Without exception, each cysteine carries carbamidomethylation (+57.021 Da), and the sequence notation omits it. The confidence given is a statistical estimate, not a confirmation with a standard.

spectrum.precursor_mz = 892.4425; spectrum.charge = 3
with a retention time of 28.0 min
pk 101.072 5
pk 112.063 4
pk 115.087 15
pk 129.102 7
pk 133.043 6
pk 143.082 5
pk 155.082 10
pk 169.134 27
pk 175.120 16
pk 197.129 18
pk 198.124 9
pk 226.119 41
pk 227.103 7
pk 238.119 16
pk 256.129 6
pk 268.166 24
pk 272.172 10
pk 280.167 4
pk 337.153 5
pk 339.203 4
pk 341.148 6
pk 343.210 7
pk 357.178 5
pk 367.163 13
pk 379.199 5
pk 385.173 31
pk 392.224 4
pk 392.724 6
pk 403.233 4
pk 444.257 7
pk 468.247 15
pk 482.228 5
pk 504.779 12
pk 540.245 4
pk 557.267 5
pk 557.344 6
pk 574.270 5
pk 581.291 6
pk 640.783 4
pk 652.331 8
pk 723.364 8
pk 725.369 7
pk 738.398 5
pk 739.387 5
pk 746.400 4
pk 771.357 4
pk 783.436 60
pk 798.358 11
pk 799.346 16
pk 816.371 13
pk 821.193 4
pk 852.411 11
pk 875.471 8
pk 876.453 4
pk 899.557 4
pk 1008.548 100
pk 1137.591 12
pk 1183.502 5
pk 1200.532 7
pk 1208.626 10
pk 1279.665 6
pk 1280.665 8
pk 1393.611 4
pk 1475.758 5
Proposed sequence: QNKGECVPGTEPVAAEPQPEITAPR - confident
Mods: only the fixed ones
Calculated mass: 2674.3021 Da
Precursor error: +1.3 ppm
Intensity explained: 81%
Bond coverage: 13 of 24
Measured neutral mass: 2674.306 Da
Peaks accounted for:
101.072	a1
115.087	internal AA-28
133.043	imm C(cam)
143.082	internal AA
155.082	internal PG
169.134	internal VP-28
175.120	y1
197.129	internal VP
198.124	internal PQ-28
226.119	internal PQ
227.103	internal EP
238.119	internal PGT-18
256.129	internal PGT
268.166	internal PVA
272.172	y2
339.203	internal PVAA
343.210	y3
385.173	internal PGTE
392.224	y7(2+)
444.257	y4
468.247	internal QPEI
482.228	internal PGTEP
504.779	y9(2+)
540.245	b5-17
557.267	b5
557.344	y5
581.291	internal PGTEPV
640.783	b12-17(2+)
738.398	y14(2+)
783.436	y7
798.358	b7-18
799.346	b7-17
816.371	b7
1008.548	y9
1137.591	y10
1183.502	b11-17
1200.532	b11
1208.626	y11
1279.665	y12
1280.665	y12 isotope

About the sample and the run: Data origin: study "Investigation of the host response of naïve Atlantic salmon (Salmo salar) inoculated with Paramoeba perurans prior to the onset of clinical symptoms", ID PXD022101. Origin (species): Salmo salar. The protein sample was treated with trypsin for digestion. Acquired on Q Exactive with HCD.